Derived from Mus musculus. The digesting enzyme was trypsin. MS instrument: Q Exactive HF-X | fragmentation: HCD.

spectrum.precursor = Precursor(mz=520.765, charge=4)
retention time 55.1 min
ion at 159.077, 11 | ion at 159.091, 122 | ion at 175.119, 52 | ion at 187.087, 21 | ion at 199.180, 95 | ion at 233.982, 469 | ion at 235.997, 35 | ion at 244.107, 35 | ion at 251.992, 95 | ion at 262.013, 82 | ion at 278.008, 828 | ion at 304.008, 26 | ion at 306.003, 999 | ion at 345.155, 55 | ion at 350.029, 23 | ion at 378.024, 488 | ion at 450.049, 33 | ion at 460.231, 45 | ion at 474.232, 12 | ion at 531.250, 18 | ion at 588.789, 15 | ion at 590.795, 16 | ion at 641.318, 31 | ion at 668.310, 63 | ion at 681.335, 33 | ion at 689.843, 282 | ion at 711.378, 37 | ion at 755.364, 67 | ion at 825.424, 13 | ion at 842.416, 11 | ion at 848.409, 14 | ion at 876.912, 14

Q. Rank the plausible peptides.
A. LLTGWMPTAIRGDHGPSDR (0.99)

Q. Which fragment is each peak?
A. y(1) = 175.119, y(4) = 474.232, y(5) = 531.250, y(6) = 668.310, y(11)^2 = 590.795, y(12)^2 = 641.318, y(13)^2 = 689.843, y(13)^3 = 460.231, y(14)^2 = 755.364, y(15)^2 = 848.409, y(16)^2 = 876.912, y(13)-NH3^2 = 681.335, a(2) = 199.180, int. TGW = 345.155, W immonium = 159.091